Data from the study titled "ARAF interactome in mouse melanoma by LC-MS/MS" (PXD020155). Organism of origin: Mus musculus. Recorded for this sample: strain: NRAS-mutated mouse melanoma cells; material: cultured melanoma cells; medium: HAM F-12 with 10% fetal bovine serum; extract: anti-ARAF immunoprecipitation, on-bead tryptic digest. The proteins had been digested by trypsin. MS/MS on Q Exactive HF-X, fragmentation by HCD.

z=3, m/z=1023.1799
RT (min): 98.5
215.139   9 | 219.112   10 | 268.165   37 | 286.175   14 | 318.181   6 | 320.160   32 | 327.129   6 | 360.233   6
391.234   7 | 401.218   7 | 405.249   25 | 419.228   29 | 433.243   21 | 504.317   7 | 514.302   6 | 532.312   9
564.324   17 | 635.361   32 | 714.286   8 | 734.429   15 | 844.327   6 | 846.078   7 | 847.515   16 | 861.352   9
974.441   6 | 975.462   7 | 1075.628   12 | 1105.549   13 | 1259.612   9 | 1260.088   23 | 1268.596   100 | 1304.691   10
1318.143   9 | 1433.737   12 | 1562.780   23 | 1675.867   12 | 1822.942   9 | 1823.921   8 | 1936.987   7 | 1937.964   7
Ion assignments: 360.23 is y3; 564.32 is y5; 635.36 is y6; 318.18 is y6 2+; 734.43 is y7; 847.52 is y8; 1075.63 is y10; 1304.69 is y12; 1433.74 is y13; 1562.78 is y14; 1675.87 is y15; 1822.94 is y16; 1936.99 is y17; 1105.55 is y20 2+; 1318.14 is y24 2+; 215.14 is b2; 286.18 is b3; 433.24 is b4; 532.31 is b5; 1259.61 is y23-H2O 2+; 1260.09 is y23-NH3 2+; 268.17 is b3-H2O; 514.30 is b5-H2O; 405.25 is a4; 504.32 is a5; 219.11 is int(AF); 320.16 is int(TAF); 327.13 is int(PND); 419.23 is int(TAFV)
Peptide: ITAFVPNDGCLNFIEENDEVLVAGFGRK
Match confidence: 99%
Mods: none | Species: Mus musculus